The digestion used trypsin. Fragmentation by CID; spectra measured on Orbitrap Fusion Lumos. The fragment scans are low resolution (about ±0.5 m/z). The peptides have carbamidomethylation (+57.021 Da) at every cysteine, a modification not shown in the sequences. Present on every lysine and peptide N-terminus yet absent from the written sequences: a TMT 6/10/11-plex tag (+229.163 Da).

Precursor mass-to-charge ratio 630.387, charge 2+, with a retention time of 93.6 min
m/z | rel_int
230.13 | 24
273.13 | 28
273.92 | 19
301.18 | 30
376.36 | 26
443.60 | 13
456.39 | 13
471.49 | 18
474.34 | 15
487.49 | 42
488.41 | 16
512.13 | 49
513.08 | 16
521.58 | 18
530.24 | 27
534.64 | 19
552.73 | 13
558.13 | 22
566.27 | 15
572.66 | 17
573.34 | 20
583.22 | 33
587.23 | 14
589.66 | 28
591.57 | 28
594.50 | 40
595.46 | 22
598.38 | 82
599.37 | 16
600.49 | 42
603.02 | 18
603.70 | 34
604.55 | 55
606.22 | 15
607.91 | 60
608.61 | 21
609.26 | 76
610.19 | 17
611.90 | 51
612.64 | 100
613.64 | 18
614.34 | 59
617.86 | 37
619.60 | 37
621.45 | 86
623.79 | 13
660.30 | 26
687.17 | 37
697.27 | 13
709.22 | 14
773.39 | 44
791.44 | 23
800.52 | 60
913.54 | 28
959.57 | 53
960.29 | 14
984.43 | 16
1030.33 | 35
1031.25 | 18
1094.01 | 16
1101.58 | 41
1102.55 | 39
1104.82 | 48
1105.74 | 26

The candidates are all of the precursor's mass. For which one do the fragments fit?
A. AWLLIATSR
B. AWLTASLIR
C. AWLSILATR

Final answer: C, AWLSILATR. Per candidate, the matched b and y ions number 7 for A, 7 for B and 11 for C.

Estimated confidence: 99%
Ion assignments: a1 at 273.13, b1 at 301.18, b2 at 487.49, b2 isotope at 488.41, y5 at 573.34, b3 at 600.49, prec-H2O++ at 621.45, y6 at 660.30, y7 at 773.39, b5 at 800.52, b6 at 913.54, y8 at 959.57, b7 at 984.43